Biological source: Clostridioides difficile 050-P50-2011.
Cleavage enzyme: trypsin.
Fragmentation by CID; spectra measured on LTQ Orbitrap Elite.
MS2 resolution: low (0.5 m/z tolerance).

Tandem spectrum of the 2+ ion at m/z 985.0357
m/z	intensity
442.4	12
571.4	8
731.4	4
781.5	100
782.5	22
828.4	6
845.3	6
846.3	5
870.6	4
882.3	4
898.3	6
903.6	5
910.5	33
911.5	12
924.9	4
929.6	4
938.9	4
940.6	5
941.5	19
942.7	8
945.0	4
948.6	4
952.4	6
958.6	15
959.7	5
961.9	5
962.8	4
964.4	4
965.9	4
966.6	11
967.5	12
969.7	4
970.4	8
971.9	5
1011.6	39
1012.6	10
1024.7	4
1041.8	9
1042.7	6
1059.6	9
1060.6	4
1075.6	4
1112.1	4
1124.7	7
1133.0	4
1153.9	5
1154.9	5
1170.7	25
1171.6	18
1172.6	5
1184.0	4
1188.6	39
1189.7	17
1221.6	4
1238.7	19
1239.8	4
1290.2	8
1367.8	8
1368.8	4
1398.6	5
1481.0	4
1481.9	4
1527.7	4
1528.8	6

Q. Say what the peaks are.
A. y_4 (442.4), y_5 +E (571.4), y_7 +PI (781.5), y_8 +E (910.5), y_9 +T (1011.6), y_10 +L (1124.7), y_11 +N (1238.7), y_12 +E (1367.8), y_13 +L (1481.0), b_6 (731.4), b_8 +NL (958.6), b_9 +T (1059.6), b_10 +E (1188.6), b_7-NH3 (828.4), b_8-H2O (940.6), b_8-NH3 (941.5), b_10-H2O (1170.7), y_7 13C (782.5), y_8 13C (911.5), b_8 13C (959.7), y_9 13C (1012.6), b_9 13C (1060.6), b_10 13C (1189.7), y_11 13C (1239.8), y_12 13C (1368.8), y_13 13C (1481.9)

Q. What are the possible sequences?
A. {"IFDILENLTEPIEGPIR": 0.99}